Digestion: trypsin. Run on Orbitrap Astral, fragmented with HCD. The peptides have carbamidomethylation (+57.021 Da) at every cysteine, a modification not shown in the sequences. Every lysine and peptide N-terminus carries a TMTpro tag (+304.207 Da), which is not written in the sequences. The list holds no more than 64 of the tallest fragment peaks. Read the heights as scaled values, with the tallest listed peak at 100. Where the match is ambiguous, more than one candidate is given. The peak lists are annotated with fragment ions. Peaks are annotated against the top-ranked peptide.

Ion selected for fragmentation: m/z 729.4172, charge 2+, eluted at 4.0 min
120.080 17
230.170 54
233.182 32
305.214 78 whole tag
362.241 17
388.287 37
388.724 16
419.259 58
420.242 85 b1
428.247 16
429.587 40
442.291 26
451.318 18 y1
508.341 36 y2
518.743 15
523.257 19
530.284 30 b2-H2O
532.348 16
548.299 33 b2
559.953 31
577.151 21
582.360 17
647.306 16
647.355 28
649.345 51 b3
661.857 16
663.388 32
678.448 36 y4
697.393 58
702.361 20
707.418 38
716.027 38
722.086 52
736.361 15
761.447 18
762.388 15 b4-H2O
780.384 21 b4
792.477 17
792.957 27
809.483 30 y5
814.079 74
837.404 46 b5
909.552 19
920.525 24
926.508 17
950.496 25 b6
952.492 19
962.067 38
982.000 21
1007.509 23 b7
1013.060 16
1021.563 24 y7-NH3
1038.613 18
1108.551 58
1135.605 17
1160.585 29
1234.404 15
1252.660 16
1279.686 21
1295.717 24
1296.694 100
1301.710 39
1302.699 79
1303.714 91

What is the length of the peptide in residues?
A total of 8 residues.

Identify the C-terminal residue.
K, that is, lysine.

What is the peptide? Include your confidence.
DQTMGLGK (99%)